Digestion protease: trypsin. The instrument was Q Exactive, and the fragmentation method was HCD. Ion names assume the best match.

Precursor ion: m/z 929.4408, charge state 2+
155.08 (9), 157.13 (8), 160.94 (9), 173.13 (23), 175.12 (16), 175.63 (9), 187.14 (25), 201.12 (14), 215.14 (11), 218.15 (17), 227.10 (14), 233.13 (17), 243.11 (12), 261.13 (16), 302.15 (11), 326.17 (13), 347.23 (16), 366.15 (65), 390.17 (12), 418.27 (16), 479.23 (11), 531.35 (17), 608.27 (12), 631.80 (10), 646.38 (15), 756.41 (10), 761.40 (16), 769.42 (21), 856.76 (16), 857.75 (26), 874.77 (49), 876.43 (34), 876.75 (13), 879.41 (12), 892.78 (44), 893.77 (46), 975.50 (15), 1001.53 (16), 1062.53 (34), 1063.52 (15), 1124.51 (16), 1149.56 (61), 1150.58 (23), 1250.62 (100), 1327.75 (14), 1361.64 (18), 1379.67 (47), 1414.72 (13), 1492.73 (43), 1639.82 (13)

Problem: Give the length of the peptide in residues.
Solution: 17 amino acid residues.

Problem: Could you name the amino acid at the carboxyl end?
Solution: It is lysine (K).

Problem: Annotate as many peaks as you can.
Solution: [(347.23, "y3 +SLK"), (418.27, "y4 +A"), (531.35, "y5 +L"), (646.38, "y6 +D"), (761.40, "y7 +D"), (876.43, "y8 +D"), (975.50, "y9 +V"), (1062.53, "y10 +S"), (1149.56, "y11 +S"), (1250.62, "y12 +T"), (1379.67, "y13 +E"), (1492.73, "y14 +L"), (366.15, "b3 +FAM(+15.99)"), (479.23, "b4 +L"), (608.27, "b5 +E"), (1361.64, "y13-H2O"), (302.15, "b3-CH4SO"), (173.13, "int SL-CO"), (201.12, "int SL"), (233.13, "int M(+15.99)L-CO"), (261.13, "int M(+15.99)L"), (390.17, "int M(+15.99)LE")]

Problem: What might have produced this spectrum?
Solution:
  FAM(+15.99)LETSSVDDDLASLK (very high)

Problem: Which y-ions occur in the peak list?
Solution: y3, y4, y5, y6, y7, y8, y9, y10, y11, y12, y13 and y14.